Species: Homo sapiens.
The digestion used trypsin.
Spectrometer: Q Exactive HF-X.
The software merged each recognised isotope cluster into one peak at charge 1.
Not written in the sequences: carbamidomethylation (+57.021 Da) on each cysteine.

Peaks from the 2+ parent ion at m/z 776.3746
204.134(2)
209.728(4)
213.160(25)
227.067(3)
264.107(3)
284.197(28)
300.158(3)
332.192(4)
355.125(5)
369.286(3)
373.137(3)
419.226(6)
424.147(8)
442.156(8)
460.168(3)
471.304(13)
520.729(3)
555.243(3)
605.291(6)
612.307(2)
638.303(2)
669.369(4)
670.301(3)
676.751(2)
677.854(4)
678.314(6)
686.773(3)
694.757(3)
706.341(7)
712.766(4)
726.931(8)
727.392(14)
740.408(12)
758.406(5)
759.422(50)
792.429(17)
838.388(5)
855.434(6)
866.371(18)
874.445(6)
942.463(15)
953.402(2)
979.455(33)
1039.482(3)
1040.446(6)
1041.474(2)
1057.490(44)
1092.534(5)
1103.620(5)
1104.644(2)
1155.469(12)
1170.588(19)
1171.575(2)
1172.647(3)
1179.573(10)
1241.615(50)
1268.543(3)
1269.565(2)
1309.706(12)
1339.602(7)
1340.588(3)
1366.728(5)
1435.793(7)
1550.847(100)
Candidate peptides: {"VIAIDSDAES[+79.9663]PAKR": 0.99}
Modifications: phosphorylation on S10
Formula: C62H107N18O26P
Mass error: +0.3 ppm
Bond coverage: 8 of 13
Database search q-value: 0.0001
Protein match: Retinoblastoma-like protein 1 (RBL1, P28749)
Location: 1032-1045
Order not fixed by the main ion series: V1-I2, A8-E9, P11-R14
Identified fragments:
m/z 213.160: b2
m/z 284.197: b3
m/z 300.158: internal AID
m/z 471.304: y4
m/z 520.729: y9(2+)
m/z 638.303: y5
m/z 669.369: y6-H3PO4
m/z 670.301: y12(2+)
m/z 677.854: y13-H3PO4(2+)
m/z 727.392: p-H3PO4(2+)
m/z 740.408: y7-H3PO4
m/z 838.388: y7
m/z 855.434: y8-H3PO4
m/z 942.463: y9-H3PO4
m/z 953.402: y8
m/z 1040.446: y9
m/z 1057.490: y10-H3PO4
m/z 1155.469: y10
m/z 1170.588: y11-H3PO4
m/z 1241.615: y12-H3PO4
m/z 1268.543: y11
m/z 1339.602: y12